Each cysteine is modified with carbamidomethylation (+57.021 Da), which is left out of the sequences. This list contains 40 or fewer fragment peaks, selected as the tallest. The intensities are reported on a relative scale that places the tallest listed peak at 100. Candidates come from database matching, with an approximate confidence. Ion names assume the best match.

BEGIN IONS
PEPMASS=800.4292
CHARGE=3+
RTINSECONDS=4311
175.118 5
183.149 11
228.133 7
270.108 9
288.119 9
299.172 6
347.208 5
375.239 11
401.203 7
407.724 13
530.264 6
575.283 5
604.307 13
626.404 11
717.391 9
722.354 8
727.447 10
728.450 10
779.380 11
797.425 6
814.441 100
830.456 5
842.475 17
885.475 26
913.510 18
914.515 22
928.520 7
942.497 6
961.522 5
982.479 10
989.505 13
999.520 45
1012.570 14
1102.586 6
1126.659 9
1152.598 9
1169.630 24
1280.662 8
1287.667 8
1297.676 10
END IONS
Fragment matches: 175.118 -> y1, 375.239 -> y3, 604.307 -> y5, 717.391 -> y6, 814.441 -> y7, 407.724 -> y7++, 885.475 -> y8, 999.520 -> y9, 1169.630 -> y11, 1297.676 -> y12, 228.133 -> b3, 575.283 -> b6, 722.354 -> b7, 779.380 -> b8, 989.505 -> b10, 1102.586 -> b11, 1287.667 -> b13, 797.425 -> y7-NH3, 982.479 -> y9-NH3, 1152.598 -> y11-NH3, 1280.662 -> y12-NH3, 830.456 -> y16-H2O++, 299.172 -> int LQG
Best candidate: LGGFEAFGPILQGLNAPINDLSR, probability 0.99
Modified residues: none
Chemical formula: C109H171N29O32
Theoretical neutral mass: 2398.2645 Da
Mass error: +0.5 ppm
Share of listed intensity explained: 67%
Cleavages seen: 15 of 22
Protein match: Phosphate acetyltransferase (pta, E6MEX0)
Protein positions: 296-318
Neutral mass: 2398.266 Da
Order not shown by the fragments: L1-G3, F4-A6, P9-I10, N19-D20, L21-S22

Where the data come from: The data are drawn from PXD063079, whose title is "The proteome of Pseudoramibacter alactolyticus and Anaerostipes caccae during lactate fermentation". Organisms in this study: Anaerostipes caccae and Pseudoramibacter alactolyticus. For digestion, trypsin was used. The mass spectrometer used was Q Exactive, with HCD as the fragmentation method.